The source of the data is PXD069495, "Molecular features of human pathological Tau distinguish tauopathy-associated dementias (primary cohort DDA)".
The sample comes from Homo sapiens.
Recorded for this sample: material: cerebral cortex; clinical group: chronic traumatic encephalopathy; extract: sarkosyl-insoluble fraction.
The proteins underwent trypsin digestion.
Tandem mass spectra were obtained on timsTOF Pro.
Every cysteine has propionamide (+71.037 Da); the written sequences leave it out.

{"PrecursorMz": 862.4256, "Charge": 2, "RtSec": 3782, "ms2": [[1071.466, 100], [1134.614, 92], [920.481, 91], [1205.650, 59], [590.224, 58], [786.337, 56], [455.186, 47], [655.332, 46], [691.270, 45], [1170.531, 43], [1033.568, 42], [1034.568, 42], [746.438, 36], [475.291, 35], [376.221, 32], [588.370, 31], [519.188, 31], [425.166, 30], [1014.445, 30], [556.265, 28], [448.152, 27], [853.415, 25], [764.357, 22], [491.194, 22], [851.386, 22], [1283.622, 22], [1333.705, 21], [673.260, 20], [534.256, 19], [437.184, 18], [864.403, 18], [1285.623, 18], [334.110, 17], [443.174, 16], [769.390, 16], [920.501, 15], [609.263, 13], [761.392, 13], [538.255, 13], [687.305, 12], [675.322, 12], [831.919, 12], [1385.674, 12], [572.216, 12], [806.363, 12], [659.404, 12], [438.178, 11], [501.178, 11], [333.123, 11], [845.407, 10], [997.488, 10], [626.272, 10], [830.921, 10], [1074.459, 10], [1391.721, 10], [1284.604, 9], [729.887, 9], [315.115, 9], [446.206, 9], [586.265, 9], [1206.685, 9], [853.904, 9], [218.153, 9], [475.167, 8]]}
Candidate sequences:
1. ADM[+15.9949]GGAATICSAIVSAAK, 99%
Modified residues: oxidation on M3; Chemical formula: C70H122N20O26S2; Precursor error: +5.0 ppm; Cleavages seen: 14 of 17; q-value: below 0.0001; Protein: Cytosol aminopeptidase (LAP3, P28838); Protein positions: 304-321; Species: Homo sapiens; Residues the ladder does not order: A1-D2, S15-A16, A17-K18
Assigned peaks:
  218.153 y2
  376.221 y4
  475.291 y5
  588.370 y6
  659.404 y7
  746.438 y8
  920.481 y9
  1033.568 y10
  1134.614 y11
  1205.650 y12
  1333.705 y14
  769.390 y16²⁺
  334.110 b3
  448.152 b5
  519.188 b6
  590.224 b7
  691.270 b8
  455.186 b6-CH4SO
  501.178 b6-H2O
  572.216 b7-H2O
  673.260 b8-H2O
  786.337 b9-H2O
  491.194 a6
  853.415 p-H2O²⁺
  853.904 p-NH3²⁺
  333.123 int. CSA
  446.206 int. ICSA
  1034.568 y10+i